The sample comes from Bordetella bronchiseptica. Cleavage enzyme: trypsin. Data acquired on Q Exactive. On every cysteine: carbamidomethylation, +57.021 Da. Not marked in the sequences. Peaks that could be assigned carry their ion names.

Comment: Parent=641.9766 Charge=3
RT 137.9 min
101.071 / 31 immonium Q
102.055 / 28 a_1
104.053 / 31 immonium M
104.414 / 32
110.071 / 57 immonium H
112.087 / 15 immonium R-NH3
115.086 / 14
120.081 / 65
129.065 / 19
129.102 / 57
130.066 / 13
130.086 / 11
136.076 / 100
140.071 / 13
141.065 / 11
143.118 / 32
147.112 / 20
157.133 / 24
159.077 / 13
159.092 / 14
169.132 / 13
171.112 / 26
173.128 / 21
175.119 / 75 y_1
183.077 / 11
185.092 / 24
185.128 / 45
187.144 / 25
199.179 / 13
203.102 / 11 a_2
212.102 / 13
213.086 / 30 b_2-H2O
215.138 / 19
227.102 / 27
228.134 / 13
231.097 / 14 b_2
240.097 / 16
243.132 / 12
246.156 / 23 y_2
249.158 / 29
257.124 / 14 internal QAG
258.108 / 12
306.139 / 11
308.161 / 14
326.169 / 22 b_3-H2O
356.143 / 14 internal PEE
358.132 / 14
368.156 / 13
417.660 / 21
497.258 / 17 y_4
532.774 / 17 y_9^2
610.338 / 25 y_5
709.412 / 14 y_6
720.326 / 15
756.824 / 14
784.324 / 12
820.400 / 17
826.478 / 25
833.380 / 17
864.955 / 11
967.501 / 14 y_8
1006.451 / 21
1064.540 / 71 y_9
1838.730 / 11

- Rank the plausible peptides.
  - ETIEQAGMPEEVLNHAR (almost certain, 99%)

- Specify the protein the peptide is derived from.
  Lon protease (lon_1, A0ABR4RBB9), residues 257 to 273.

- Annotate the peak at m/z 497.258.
  m/z 497.258 is identified as y_4, representing the last 4 residues (NHAR), charge 1+.